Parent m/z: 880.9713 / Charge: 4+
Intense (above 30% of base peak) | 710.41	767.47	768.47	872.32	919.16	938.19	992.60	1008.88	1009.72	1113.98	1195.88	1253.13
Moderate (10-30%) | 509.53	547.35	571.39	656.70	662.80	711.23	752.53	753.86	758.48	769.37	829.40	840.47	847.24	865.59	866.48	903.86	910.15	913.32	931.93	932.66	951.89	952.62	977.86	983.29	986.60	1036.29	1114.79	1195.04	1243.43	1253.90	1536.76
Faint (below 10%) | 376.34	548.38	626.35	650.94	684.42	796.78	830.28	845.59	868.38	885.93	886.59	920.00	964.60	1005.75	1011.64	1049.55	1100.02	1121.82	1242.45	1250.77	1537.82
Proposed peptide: no reliable match

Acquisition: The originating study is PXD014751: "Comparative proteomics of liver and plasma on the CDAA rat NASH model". Organism: Rattus norvegicus. Conditions of this sample: strain: Han Wistar (RjHan:WI); time: 12 weeks on diet; diet: CDAA and CSAA animals mixed in one TMT plex. Proteins were proteolysed with trypsin. The mass spectrometer used was Orbitrap Fusion Lumos, with CID as the fragmentation method. Low-resolution MS/MS; allow 0.5 m/z on fragment masses.